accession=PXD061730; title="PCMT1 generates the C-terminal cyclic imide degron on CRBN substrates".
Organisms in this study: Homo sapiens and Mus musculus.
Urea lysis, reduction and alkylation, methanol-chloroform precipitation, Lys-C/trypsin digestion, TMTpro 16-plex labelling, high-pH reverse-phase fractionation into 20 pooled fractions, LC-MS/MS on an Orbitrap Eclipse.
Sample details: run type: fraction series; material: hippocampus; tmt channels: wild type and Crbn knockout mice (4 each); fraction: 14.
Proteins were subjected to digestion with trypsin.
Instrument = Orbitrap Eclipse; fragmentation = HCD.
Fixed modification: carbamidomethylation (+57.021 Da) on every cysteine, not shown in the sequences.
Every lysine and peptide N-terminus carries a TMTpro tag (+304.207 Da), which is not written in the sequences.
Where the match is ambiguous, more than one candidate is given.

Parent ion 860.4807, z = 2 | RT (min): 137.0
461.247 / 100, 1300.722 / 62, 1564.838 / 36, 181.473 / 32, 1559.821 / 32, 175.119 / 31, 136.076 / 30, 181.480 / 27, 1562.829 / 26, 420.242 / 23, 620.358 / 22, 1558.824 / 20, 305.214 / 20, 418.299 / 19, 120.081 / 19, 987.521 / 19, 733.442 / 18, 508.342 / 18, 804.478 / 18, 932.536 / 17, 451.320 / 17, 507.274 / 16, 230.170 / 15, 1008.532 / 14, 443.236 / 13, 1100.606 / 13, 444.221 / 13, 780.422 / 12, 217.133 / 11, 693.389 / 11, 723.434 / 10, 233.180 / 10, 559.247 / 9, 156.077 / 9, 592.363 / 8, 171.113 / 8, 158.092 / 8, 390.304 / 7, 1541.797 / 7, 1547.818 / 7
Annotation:
- 175.119: y(1) +R
- 461.247: y(4) +QSA
- 987.521: y(9)
- 1100.606: y(10) +L
- 1300.722: y(12) +SI
- 420.242: b(1) +N[Deamidated]
- 507.274: b(2) +S
- 620.358: b(3) +I
- 733.442: b(4) +L
- 804.478: b(5) +A
- 932.536: b(6) +Q
- 158.092: y(1)-17
- 443.236: y(4)-18
- 444.221: y(4)-17
- 559.247: y(5)-17
- 592.363: a(3)
- 305.214: whole tag
Possible identities:
* N[Deamidated]SILAQVLDQSAR, confident
Modifications: deamidation on N1 | Precursor error: -1.1 ppm | Share of listed intensity explained: 51% | Bond coverage: 8 of 12 | Neutral mass: 1718.947 Da | Residues whose order the peaks leave open: V7-D9, Q10-A12